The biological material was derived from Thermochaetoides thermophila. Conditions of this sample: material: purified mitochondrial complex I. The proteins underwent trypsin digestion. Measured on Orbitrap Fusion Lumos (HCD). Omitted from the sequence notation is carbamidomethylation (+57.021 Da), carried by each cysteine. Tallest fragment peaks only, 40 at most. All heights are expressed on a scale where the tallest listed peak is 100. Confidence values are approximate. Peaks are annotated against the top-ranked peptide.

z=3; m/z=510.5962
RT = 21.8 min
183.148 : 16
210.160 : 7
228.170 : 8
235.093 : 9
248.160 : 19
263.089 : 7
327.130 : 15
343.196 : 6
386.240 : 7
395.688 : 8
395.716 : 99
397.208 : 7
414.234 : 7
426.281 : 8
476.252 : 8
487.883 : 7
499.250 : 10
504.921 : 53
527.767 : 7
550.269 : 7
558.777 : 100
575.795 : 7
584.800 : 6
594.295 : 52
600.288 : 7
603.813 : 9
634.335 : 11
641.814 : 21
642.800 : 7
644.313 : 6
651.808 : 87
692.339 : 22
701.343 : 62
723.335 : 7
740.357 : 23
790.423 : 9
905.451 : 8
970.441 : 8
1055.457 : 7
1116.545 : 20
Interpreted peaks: {"210.160": "b2-H2O", "228.170": "b2", "248.160": "y2", "327.130": "internal PND", "343.196": "b3", "386.240": "a4", "395.716": "y7++", "397.208": "b4-NH3", "414.234": "b4", "476.252": "y4", "504.921": "precursor-NH3+++", "527.767": "b10++", "550.269": "y10-NH3++", "558.777": "y10++", "594.295": "y11++", "641.814": "b12++", "642.800": "y12-H2O++", "651.808": "y12++", "692.339": "b13++", "701.343": "y13++", "723.335": "b7-NH3", "740.357": "b7", "790.423": "y7", "905.451": "y8", "1116.545": "y10"}
Match: KVDAPNDSRAPMTK
Match probability: 99%
Competing matches: none in contention
Modified residues: none
Molecular formula: C63H108N20O22S
Theoretical neutral mass: 1528.7668 Da
Share of listed intensity explained: 84%
Bonds covered: 9 of 13
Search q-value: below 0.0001
Organism: Chaetomium thermophilum
Neutral mass: 1528.767 Da
Stretches of unproven order: P5-N6, S8-A10, P11-M12